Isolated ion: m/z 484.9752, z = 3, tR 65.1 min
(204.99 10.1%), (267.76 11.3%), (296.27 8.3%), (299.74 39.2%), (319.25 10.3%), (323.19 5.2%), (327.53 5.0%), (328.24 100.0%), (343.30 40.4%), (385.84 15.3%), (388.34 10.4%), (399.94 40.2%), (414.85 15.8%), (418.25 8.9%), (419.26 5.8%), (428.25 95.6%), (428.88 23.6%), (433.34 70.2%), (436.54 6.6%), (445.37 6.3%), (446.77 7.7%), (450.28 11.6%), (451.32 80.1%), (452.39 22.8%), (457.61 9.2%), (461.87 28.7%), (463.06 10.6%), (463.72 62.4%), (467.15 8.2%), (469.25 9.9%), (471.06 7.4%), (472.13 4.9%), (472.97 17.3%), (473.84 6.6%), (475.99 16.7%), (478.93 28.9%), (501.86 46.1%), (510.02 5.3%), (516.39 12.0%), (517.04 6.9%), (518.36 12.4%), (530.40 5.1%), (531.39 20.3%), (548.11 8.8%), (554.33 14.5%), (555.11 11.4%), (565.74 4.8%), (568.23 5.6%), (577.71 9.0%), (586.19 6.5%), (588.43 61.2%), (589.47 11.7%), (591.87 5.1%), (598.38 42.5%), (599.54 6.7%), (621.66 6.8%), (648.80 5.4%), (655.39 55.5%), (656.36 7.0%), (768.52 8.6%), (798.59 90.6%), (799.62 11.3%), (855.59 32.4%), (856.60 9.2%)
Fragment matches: y1 = 451.32, y2 = 598.38, y2 2+ = 299.74, y3 = 655.39, y3 2+ = 328.24, y4 = 768.52, y6 2+ = 461.87, y7 2+ = 518.36, b1 = 418.25, b2 = 531.39, b3 = 588.43, b4 2+ = 343.30, b5 = 798.59, b5 2+ = 399.94, b6 = 855.59, b6 2+ = 428.25, b7 2+ = 501.86, y5 2+ or y1-H2O = 433.34, y1 M+1 = 452.39, b3 M+1 = 589.47, y2 M+1 = 599.54, y3 M+1 = 656.36, b5 M+1 = 799.62, b6 M+1 = 856.60
Possible identities:
1. [TMTpro]-LLGPLGM[Oxidation]K[TMTpro]	high
PTMs: a TMTpro tag on the N-terminus, oxidation on M7 and a TMTpro tag on K8
Theoretical neutral mass: 1451.9031 Da
Precursor mass error: +0.5 ppm
Matched intensity: 68%
From protein: Glycogen debranching enzyme (AGL, P35573)
Residues: 1408-1415
Taxon: Homo sapiens
Stretches of unproven order: none

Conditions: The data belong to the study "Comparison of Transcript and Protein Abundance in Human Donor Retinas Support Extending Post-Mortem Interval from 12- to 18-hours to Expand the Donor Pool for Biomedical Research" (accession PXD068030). The sample derives from Homo sapiens. The study tested whether extending the post-mortem interval from 12 to 18 hours changes transcript and protein abundance in human donor retinas. Paired eyes from 7 donors were used: the right eye retina was preserved at 12 hours and the left eye at 18 hours. Proteins were measured by TMTpro 16-plex quantitative proteomics, with all samples in one multiplex split into high-pH fractions. Experimental condition: material: retina (macular punch inferior to fovea); mixed in multiplex: post-mortem interval 12 h and 18 h, 7 donors; fraction: high pH fraction 40% acetonitrile. Proteins were proteolysed with trypsin. The fragmentation method was CID, and the measurements were made on Orbitrap Eclipse. MS2 resolution: low (0.5 m/z tolerance).